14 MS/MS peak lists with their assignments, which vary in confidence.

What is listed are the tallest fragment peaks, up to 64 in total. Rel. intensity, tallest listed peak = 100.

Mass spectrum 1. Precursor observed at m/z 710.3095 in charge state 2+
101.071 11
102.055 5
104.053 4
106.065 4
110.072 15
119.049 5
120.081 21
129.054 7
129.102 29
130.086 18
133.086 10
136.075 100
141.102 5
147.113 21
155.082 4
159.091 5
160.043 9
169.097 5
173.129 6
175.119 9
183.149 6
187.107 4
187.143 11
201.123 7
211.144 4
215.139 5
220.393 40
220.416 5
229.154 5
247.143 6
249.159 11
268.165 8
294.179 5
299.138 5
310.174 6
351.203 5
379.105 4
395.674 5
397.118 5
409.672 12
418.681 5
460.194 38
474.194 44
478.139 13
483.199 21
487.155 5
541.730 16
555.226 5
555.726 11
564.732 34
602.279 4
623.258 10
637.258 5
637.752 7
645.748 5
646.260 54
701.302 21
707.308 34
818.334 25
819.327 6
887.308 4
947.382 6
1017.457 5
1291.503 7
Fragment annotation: 147.113 [y1] | 310.174 [y2] | 602.279 [y4] | 818.334 [b6] | 947.382 [b7] | 129.102 [y1-H2O] | 130.086 [y1-NH3] | 249.159 [a2] | 701.302 [prec-H2O++] | 101.071 [imm Q] | 102.055 [imm E] | 120.081 [imm F] | 136.075 [imm Y]
Plausible peptides:
1. YIQVFEEYYK with a calcium ion in place of two protons (+37.947 Da); the site is not settled (confidence 30%)

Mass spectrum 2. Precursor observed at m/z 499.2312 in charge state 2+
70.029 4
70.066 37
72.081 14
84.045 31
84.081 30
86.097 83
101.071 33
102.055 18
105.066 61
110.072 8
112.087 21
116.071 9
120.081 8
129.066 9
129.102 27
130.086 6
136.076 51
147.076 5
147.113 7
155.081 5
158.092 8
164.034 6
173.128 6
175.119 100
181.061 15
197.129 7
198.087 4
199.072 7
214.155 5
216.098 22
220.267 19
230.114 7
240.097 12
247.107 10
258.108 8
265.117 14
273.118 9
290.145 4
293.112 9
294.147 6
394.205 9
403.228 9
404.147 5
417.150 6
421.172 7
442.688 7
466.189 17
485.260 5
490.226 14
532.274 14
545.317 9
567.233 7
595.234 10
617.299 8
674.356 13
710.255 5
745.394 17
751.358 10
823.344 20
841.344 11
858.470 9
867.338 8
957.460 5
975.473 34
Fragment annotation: 175.119 [y1] | 290.145 [y2] | 403.228 [y3] | 532.274 [y4] | 442.688 [y7++] | 466.189 [b4] | 595.234 [b5] | 823.344 [b7] | 158.092 [y1-NH3] | 273.118 [y2-NH3] | 867.338 [y7-NH3] | 173.128 [a2] | 490.226 [prec-H2O++] | 84.045 [imm E-H2O] | 86.097 [imm L/I] | 101.071 [imm Q] | 102.055 [imm E] | 112.087 [imm R-NH3]
Plausible peptides:
1. LSQDEIDR and a sodium ion in place of a proton (+21.982 Da), position not fixed by the fragments (confidence 90%)

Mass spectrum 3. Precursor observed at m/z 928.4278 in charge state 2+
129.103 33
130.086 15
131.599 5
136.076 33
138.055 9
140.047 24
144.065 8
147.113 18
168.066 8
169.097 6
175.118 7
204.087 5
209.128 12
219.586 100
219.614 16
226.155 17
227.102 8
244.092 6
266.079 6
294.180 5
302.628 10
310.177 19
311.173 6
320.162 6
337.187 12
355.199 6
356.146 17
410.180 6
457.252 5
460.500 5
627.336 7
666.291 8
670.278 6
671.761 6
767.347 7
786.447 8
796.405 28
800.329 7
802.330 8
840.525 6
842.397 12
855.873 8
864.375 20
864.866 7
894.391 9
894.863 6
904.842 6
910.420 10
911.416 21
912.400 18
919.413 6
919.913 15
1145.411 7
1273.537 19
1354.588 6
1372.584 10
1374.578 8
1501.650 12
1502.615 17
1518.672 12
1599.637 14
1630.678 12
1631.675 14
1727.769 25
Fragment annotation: 147.113 [y1] | 310.177 [y2] | 1273.537 [y10] | 1501.650 [y12] | 1630.678 [y13] | 864.375 [y14++] | 226.155 [b2] | 355.199 [b3] | 129.103 [y1-H2O] | 130.086 [y1-NH3] | 1354.588 [y11-H2O] | 209.128 [b2-NH3] | 337.187 [b3-H2O] | 919.413 [prec-H2O++] | 919.913 [prec-NH3++] | 356.146 [int(PEE)] | 136.076 [imm Y] | 1631.675 [y13 isotope]
Plausible peptides:
1. KPEEVTNEEYASFYK and a sodium ion in place of a proton (+21.982 Da), position not fixed by the fragments (confidence 90%)

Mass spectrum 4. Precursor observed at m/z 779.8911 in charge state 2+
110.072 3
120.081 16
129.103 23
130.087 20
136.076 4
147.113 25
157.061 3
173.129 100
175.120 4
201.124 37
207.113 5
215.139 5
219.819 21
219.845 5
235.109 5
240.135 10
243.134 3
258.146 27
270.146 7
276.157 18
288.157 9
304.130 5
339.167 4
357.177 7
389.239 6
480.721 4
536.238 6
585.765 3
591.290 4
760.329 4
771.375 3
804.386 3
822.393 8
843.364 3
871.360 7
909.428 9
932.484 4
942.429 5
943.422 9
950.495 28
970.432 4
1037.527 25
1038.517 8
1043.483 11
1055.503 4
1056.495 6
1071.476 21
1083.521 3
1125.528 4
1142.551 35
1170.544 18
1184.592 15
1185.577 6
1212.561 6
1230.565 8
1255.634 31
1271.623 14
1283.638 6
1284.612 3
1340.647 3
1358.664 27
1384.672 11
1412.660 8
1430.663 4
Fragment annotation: no ion series assigned
Plausible peptides: unidentified

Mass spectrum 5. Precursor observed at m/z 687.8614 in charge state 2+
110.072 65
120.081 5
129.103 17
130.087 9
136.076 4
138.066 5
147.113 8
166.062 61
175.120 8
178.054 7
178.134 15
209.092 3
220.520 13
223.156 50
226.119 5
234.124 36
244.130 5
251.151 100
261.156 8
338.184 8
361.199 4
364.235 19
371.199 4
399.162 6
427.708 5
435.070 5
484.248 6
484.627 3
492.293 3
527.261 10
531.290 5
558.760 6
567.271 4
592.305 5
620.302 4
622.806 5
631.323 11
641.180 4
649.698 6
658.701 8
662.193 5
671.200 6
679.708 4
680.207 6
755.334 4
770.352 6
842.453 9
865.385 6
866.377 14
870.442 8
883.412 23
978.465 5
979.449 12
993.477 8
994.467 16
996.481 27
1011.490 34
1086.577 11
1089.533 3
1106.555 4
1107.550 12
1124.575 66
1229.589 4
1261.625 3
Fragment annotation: 147.113 [y1] | 261.156 [y2] | 770.352 [y6] | 1011.490 [y8] | 1124.575 [y9] | 1261.625 [y10] | 631.323 [y10++] | 251.151 [b2] | 364.235 [b3] | 492.293 [b4] | 870.442 [b7] | 484.248 [b8++] | 129.103 [y1-H2O] | 130.087 [y1-NH3] | 244.130 [y2-NH3] | 993.477 [y8-H2O] | 994.467 [y8-NH3] | 1106.555 [y9-H2O] | 1107.550 [y9-NH3] | 622.806 [y10-NH3++] | 223.156 [a2] | 842.453 [a7] | 110.072 [imm H] | 120.081 [imm F]
Plausible peptides:
1. IHIQLNEPFNK + a sodium ion in place of a proton (+21.982 Da) (site open) (confidence 90%)

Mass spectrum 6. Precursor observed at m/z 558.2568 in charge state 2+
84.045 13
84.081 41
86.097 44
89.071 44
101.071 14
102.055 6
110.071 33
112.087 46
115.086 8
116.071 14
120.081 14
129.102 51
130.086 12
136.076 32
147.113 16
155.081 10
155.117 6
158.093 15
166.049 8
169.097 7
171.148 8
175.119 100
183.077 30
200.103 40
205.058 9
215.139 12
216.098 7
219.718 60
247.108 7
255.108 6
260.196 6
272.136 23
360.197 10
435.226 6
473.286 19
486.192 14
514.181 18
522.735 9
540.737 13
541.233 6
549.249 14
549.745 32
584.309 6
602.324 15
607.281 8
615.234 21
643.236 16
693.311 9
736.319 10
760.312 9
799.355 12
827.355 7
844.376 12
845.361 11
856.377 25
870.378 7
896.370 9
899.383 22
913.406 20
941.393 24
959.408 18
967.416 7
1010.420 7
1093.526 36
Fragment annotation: 175.119 [y1] | 360.197 [y3] | 473.286 [y4] | 602.324 [y5] | 522.735 [y8++] | 200.103 [b2] | 514.181 [b4] | 643.236 [b5] | 827.355 [b7] | 941.393 [b8] | 158.093 [y1-NH3] | 272.136 [y2-NH3] | 584.309 [y5-H2O] | 736.319 [y6-NH3] | 899.383 [y7-NH3] | 183.077 [b2-NH3] | 486.192 [a4] | 615.234 [a5] | 799.355 [a7] | 913.406 [a8] | 549.249 [prec-H2O++] | 549.745 [prec-NH3++] | 84.045 [imm E-H2O] | 86.097 [imm L/I] | 101.071 [imm Q] | 102.055 [imm E] | 112.087 [imm R-NH3] | 136.076 [imm Y]
Plausible peptides:
1. AQYEEIANR plus a sodium ion in place of a proton (+21.982 Da), site not determined (confidence 90%)

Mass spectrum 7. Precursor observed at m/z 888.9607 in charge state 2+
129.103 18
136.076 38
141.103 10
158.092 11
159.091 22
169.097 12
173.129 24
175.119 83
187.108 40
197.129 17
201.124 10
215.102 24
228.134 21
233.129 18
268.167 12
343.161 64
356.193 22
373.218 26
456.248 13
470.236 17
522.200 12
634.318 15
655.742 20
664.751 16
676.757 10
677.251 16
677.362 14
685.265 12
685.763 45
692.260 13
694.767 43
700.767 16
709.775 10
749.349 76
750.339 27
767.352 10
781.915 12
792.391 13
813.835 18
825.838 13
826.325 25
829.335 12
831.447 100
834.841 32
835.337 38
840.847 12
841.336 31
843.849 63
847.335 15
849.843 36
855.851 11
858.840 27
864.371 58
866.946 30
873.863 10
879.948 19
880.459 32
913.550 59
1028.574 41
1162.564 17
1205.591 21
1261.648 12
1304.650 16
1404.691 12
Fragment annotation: 175.119 [y1] | 373.218 [y3] | 913.550 [y8] | 1028.574 [y9] | 781.915 [y14++] | 831.447 [y15++] | 215.102 [b2] | 343.161 [b3] | 456.248 [b4] | 749.349 [b7] | 864.371 [b8] | 1404.691 [b13] | 158.092 [y1-NH3] | 356.193 [y3-NH3] | 470.236 [y4-NH3] | 1205.591 [y11-NH3] | 1304.650 [y12-NH3] | 847.335 [b8-NH3] | 187.108 [a2] | 879.948 [prec-H2O++] | 880.459 [prec-NH3++] | 173.129 [int(VT-CO)] | 201.124 [int(VT)] | 228.134 [int(VQ)]
Plausible peptides:
1. DVQIVGDDLLVTNPTR, carrying a sodium ion in place of a proton (+21.982 Da) at an undetermined site (confidence 90%)

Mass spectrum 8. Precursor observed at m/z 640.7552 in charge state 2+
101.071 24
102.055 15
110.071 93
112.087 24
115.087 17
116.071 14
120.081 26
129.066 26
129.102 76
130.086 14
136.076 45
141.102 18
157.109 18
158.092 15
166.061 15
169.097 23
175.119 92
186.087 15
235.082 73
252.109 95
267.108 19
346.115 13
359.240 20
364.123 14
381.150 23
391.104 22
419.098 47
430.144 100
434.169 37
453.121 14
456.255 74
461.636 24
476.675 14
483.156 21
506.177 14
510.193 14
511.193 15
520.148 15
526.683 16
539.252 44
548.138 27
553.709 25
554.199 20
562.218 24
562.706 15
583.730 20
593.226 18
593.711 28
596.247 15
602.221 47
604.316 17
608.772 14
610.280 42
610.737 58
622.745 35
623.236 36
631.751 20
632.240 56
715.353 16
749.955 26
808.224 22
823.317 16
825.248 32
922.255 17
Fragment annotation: 175.119 [y1] | 359.240 [y3] | 604.316 [y5] | 583.730 [y9++] | 252.109 [b2] | 419.098 [b3] | 548.138 [b4] | 808.224 [b6] | 922.255 [b7] | 461.636 [b7++] | 157.109 [y1-H2O] | 158.092 [y1-NH3] | 456.255 [y4-NH3] | 715.353 [y6-H2O] | 235.082 [b2-NH3] | 453.121 [b7-NH3++] | 391.104 [a3] | 520.148 [a4] | 631.751 [prec-H2O++] | 632.240 [prec-NH3++] | 186.087 [int(NA)] | 102.055 [imm E] | 110.071 [imm H] | 112.087 [imm R-NH3]
Plausible peptides:
1. NHEEEMNALR with a calcium ion in place of two protons (+37.947 Da); the site is not settled (confidence 90%)

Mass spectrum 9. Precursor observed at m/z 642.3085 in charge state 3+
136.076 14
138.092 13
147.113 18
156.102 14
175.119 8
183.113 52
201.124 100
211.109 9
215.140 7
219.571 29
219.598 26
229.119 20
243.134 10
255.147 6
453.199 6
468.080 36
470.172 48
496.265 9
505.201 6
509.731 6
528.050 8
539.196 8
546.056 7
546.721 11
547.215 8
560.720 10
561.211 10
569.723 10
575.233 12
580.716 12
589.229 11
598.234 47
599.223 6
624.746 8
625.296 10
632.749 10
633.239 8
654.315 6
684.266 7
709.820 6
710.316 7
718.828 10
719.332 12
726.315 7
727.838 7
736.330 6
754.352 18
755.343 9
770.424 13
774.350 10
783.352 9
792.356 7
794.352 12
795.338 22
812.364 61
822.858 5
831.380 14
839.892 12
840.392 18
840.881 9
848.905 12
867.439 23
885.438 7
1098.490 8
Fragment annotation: 147.113 [y1] | 1098.490 [y10] | 727.838 [y13++] | 792.356 [y14++] | 848.905 [y15++] | 229.119 [b2] | 709.820 [b13++] | 783.352 [b14++] | 654.315 [y12-H2O++] | 718.828 [y13-H2O++] | 719.332 [y13-NH3++] | 839.892 [y15-H2O++] | 840.392 [y15-NH3++] | 211.109 [b2-H2O] | 774.350 [b14-H2O++] | 201.124 [a2] | 710.316 [b13++ isotope]
Plausible peptides:
1. EVLEEARPGDNIGFNVK with a calcium ion in place of two protons (+37.947 Da); the site is not settled (confidence 40%)

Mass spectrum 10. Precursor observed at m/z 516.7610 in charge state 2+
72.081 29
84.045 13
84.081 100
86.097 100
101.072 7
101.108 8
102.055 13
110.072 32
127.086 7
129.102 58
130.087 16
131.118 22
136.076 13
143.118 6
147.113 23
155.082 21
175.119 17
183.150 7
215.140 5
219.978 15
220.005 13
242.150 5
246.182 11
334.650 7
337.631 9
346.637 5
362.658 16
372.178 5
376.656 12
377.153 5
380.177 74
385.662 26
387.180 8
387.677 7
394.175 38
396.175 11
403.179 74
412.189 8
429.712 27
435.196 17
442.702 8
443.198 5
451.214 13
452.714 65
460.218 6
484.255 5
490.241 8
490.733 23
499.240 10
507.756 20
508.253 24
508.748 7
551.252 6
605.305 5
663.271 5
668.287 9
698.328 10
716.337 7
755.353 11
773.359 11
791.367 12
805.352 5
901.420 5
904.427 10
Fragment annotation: 147.113 [y1] | 246.182 [y2] | 791.367 [y7] | 460.218 [y8++] | 242.150 [b2] | 394.175 [b7++] | 129.102 [y1-H2O] | 130.087 [y1-NH3] | 716.337 [y6-H2O] | 773.359 [y7-H2O] | 387.677 [y7-NH3++] | 901.420 [y8-H2O] | 451.214 [y8-H2O++] | 385.662 [b7-NH3++] | 435.196 [b8-NH3++] | 507.756 [prec-H2O++] | 508.253 [prec-NH3++] | 72.081 [imm V] | 84.045 [imm Q-NH3] | 84.081 [imm K-NH3] | 86.097 [imm L/I] | 101.072 [imm Q] | 101.108 [imm K] | 110.072 [imm H]
Plausible peptides:
1. LQGEIAHVK + a calcium ion in place of two protons (+37.947 Da) (site open) (confidence 90%)

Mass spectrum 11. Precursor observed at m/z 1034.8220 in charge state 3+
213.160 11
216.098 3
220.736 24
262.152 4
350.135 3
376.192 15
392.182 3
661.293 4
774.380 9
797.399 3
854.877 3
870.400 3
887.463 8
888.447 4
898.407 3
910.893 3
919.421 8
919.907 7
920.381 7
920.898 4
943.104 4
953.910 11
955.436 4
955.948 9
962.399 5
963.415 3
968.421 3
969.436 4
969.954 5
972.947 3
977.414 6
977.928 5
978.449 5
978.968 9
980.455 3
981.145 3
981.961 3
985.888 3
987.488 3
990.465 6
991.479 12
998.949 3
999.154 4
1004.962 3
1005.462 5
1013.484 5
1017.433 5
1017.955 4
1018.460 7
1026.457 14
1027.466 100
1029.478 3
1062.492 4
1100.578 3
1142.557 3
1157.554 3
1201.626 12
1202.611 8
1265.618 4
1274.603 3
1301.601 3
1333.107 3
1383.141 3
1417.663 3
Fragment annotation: 262.152 [y2] | 376.192 [y3] | 1265.618 [y11] | 213.160 [b2] | 919.421 [b16++] | 969.954 [b17++] | 661.293 [y6-CH4SO] | 774.380 [y7-CH4SO] | 887.463 [y8-CH4SO] | 1100.578 [y10-CH4SO] | 1201.626 [y11-CH4SO] | 1417.663 [b12-H2O] | 1017.955 [b18-H2O++] | 1018.460 [b18-NH3++] | 1013.484 [prec-CH4SO+++]
Plausible peptides:
1. VLYDAEISQIHQSVTDTNVILSM(ox)DNSR and a potassium ion in place of a proton (+37.956 Da), position not fixed by the fragments (confidence 25%)

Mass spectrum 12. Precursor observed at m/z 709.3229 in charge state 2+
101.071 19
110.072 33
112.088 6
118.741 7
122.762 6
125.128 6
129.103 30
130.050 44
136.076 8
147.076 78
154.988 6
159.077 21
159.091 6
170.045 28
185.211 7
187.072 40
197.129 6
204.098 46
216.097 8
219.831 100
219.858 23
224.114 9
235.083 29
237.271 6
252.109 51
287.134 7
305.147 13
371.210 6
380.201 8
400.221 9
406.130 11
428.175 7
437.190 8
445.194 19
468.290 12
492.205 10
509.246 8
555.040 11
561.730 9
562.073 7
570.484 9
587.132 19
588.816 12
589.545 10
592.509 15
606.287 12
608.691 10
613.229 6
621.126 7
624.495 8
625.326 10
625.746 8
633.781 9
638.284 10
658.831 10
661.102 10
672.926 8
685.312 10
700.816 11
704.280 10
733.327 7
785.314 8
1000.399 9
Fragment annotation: 147.076 [y1] | 204.098 [y2] | 305.147 [y3] | 252.109 [b2] | 380.201 [b3] | 509.246 [b4] | 638.284 [b5] | 785.314 [b6] | 1000.399 [b8] | 130.050 [y1-NH3] | 187.072 [y2-NH3] | 287.134 [y3-H2O] | 400.221 [y4-H2O] | 235.083 [b2-NH3] | 428.175 [b7-NH3++] | 492.205 [b8-NH3++] | 224.114 [a2] | 700.816 [prec-NH3++] | 159.077 [int(TG)] | 216.097 [int(SQ)] | 406.130 [int(EEM(ox))] | 101.071 [imm Q] | 110.072 [imm H]
Plausible peptides:
1. NHKEEM(ox)SQLTGQ (confidence 99%)

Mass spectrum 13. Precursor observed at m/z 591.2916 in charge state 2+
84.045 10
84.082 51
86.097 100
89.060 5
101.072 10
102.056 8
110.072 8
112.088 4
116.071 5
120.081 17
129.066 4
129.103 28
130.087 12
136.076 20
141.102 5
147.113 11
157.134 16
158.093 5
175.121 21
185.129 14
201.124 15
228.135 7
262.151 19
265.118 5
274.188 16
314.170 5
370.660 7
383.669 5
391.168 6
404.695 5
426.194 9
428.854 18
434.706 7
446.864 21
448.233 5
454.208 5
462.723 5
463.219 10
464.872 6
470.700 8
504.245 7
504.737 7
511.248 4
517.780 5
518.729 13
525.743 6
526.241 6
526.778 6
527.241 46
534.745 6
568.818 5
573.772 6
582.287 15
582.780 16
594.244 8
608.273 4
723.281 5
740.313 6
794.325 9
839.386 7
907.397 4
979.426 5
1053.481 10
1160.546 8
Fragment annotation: 147.113 [y1] | 434.706 [y7++] | 534.745 [y9++] | 185.129 [b2] | 314.170 [b3] | 594.244 [b5] | 723.281 [b6] | 794.325 [b7] | 907.397 [b8] | 129.103 [y1-H2O] | 130.087 [y1-NH3] | 426.194 [y7-NH3++] | 979.426 [y8-H2O] | 525.743 [y9-H2O++] | 526.241 [y9-NH3++] | 157.134 [a2] | 582.287 [prec-H2O++] | 582.780 [prec-NH3++] | 84.045 [imm E-H2O] | 84.082 [imm K-NH3] | 86.097 [imm L/I] | 101.072 [imm Q] | 102.056 [imm E]
Plausible peptides:
1. LAELEEALQK plus a calcium ion in place of two protons (+37.947 Da), site not determined (confidence 90%)

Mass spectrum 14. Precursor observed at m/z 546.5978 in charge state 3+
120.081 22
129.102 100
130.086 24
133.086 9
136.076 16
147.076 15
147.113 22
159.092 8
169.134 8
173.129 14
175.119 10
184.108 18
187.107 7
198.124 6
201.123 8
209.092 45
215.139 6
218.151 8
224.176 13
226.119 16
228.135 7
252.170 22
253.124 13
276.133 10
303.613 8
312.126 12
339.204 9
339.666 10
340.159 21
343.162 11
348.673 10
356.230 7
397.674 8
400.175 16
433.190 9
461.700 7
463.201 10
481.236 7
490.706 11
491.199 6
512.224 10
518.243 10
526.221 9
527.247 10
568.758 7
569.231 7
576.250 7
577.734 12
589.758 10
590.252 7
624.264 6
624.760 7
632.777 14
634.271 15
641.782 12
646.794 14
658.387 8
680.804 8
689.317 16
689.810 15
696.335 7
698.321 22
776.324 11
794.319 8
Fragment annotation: 147.113 [y1] | 218.151 [y2] | 658.387 [y6] | 641.782 [y11++] | 698.321 [y12++] | 356.230 [b3] | 312.126 [b5++] | 433.190 [b7++] | 490.706 [b8++] | 526.221 [b9++] | 646.794 [b11++] | 129.102 [y1-H2O] | 130.086 [y1-NH3] | 201.123 [y2-NH3] | 576.250 [y10-NH3++] | 632.777 [y11-H2O++] | 689.317 [y12-H2O++] | 689.810 [y12-NH3++] | 226.119 [b2-NH3] | 339.204 [b3-NH3] | 303.613 [b5-NH3++]
Plausible peptides:
1. NKLNDLEDALQQAK + a calcium ion in place of two protons (+37.947 Da) (site open) (confidence 90%)

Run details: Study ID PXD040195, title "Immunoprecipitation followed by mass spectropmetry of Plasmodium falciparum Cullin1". Source species: Plasmodium falciparum 3D7. Conditions of this sample: material: parasite lysate (asexual erythrocytic stages); genotype: PfCullin-1 GFP knock-in; treatment: GFP-Trap immunoprecipitation; time: asynchronous culture; medium: RPMI 1640-albumax with human erythrocytes; extract: GFP-Trap eluate, in-gel tryptic digest. Digest: trypsin. MS/MS on Q Exactive HF, fragmentation by HCD.